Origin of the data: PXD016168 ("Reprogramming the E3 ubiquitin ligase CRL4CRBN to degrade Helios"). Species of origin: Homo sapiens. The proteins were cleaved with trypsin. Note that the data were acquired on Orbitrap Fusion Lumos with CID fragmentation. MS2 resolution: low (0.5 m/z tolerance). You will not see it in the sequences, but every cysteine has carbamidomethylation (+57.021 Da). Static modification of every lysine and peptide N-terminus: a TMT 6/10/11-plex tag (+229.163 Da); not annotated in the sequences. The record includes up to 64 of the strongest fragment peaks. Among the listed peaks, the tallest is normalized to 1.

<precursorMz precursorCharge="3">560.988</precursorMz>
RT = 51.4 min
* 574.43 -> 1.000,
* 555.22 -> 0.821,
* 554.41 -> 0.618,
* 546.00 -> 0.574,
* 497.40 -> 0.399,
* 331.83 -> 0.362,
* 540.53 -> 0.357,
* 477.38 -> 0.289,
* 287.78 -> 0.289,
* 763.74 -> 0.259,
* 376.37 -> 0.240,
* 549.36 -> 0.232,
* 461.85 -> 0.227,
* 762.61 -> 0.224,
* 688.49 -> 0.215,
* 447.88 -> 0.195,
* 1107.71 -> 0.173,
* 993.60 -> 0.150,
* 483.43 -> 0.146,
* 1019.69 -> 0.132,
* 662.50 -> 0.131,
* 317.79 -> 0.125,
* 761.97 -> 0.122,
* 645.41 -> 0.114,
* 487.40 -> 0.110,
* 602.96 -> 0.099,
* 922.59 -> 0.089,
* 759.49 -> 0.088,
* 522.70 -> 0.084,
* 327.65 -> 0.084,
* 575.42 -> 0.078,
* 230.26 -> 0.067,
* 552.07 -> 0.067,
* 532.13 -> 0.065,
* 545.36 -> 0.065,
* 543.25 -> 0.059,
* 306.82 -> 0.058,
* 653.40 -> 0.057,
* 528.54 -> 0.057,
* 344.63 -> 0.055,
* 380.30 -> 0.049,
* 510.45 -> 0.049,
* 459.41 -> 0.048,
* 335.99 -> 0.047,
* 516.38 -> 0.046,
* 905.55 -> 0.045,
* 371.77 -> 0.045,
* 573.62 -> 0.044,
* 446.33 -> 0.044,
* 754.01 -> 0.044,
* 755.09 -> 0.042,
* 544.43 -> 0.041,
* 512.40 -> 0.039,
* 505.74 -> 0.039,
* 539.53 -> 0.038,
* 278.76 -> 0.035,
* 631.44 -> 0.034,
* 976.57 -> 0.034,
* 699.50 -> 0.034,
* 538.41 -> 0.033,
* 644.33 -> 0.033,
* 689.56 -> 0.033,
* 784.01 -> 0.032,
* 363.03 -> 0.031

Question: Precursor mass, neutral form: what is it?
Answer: 1679.942 Da, calculated as (m/z − 1.00728) × 3.

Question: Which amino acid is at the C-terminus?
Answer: Lysine (K).

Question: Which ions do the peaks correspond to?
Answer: 376.37 (y1); 477.38 (y2); 574.43 (y3); 287.78 (y3^2); 688.49 (y4); 1019.69 (y7); 510.45 (y7^2); 662.50 (b3); 331.83 (b3^2); 993.60 (b6); 497.40 (b6^2); 1107.71 (b7); 554.41 (b7^2); 602.96 (b8^2); 653.40 (b9^2); 459.41 (y2-H2O); 516.38 (b2-NH3); 645.41 (b3-NH3); 976.57 (b6-NH3); 545.36 (b7-H2O^2); 461.85 (y6^2 or b5^2); 759.49 (y5 or b4); 922.59 (y6 or b5); 555.22 (precursor-H2O^3); 575.42 (y3 iso1); 689.56 (y4 iso1)

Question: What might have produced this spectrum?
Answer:
1. RFEPYANPTK [99%]